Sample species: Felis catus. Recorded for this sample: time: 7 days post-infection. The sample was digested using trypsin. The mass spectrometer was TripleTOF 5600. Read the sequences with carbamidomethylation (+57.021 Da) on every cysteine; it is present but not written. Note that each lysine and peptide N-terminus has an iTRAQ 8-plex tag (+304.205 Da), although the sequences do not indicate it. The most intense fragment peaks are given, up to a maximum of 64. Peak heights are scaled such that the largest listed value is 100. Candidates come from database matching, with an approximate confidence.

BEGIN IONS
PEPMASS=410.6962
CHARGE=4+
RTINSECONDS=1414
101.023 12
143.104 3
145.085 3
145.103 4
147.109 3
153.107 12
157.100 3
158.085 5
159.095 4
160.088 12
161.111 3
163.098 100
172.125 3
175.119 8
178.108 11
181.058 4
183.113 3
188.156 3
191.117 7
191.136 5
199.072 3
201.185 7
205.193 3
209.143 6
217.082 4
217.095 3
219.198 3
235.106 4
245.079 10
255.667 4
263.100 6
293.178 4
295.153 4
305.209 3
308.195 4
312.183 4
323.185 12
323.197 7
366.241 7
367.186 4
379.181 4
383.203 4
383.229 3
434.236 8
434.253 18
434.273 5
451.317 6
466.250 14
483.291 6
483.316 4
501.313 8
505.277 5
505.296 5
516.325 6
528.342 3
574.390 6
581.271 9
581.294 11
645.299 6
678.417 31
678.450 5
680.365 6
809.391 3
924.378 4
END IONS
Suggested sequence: EAFDEVDM[+15.9949]AHR
Confidence: 90%
Calculated mass: 1638.7615 Da | Error: -3.5 ppm | Share of listed intensity explained: 11% | Backbone bonds with an ion: 4 of 10 | Neutral mass: 1638.756 Da
Assignments: 175.119 (y1 +R), 312.183 (y2 +H), 434.253 (b1 +E), 505.296 (b2 +A), 295.153 (y2-NH3), 466.250 (y4-CH4SO), 809.391 (y7-CH4SO)